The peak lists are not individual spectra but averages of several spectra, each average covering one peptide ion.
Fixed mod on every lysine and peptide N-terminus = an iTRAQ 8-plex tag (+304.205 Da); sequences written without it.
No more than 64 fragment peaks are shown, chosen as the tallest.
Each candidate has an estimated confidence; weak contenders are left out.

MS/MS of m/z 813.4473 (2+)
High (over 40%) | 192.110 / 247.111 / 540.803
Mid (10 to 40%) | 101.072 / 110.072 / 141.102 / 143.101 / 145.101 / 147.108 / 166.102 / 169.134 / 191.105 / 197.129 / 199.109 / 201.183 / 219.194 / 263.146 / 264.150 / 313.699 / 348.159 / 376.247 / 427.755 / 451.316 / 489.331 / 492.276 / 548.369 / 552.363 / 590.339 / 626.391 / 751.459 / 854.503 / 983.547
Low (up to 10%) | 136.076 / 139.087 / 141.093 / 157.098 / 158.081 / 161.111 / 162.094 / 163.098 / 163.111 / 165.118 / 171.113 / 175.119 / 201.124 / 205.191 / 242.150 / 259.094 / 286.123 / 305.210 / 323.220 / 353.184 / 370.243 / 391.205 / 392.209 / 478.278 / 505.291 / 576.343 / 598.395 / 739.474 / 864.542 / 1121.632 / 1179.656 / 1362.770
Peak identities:
imm. H: 110.072
y2: 247.111
intact tag: 305.210
y3: 348.159
b1: 376.247
b2: 489.331
b6²⁺: 492.276
b7²⁺: 540.803
b8²⁺: 590.339
a3: 598.395
b3: 626.391
b4: 739.474
b5: 854.503
b6: 983.547
b8: 1179.656
Proposed sequence: AIHIDEPVVTPM
Confidence: almost certain
Matched intensity: 39%; Protein: Glutaminase 2 (glsA2, P0A6W0); Organism: Escherichia coli

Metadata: The sample comes from Escherichia coli. Fragmentation: HCD.